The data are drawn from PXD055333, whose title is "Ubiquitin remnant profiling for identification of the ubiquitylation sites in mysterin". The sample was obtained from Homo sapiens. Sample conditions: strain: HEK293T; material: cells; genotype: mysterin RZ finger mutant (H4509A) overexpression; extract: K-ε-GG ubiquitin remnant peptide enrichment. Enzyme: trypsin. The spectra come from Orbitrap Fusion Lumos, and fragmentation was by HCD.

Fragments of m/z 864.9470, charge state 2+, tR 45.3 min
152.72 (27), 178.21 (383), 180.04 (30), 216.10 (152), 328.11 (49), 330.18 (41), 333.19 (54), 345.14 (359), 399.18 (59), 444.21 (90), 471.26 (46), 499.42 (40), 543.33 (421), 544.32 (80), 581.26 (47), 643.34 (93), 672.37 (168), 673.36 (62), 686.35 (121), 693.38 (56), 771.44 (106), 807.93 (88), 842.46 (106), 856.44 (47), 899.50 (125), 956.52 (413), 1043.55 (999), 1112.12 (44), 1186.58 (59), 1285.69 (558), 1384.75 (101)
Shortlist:
  TNEVK[GG]SGGAVEPLGTR | 99%
Elemental formula: C71H121N23O27
Error: -0.4 ppm
Share of listed intensity explained: 81%
Cleavages seen: 11 of 15
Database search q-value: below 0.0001
Protein match: Zinc finger protein ZPR1 (ZPR1, O75312)
Organism: Homo sapiens
Order not shown by the fragments: T1-N2, P12-L13, G14-R16
Ion assignments: y3 +GTR 333.19 | y5 +PL 543.33 | y6 +E 672.37 | y7 +V 771.44 | y8 +A 842.46 | y9 +G 899.50 | y10 +G 956.52 | y11 +S 1043.55 | y12 +K[GG] 1285.69 | y12^2 643.34 | y13 +V 1384.75 | b2 +TN 216.10 | b3 +E 345.14 | b4 +V 444.21 | b5 +K[GG] 686.35 | b11 1186.58 | b3-NH3 328.11 | p-NH3^2 856.44 | EVK[GG] internal 471.26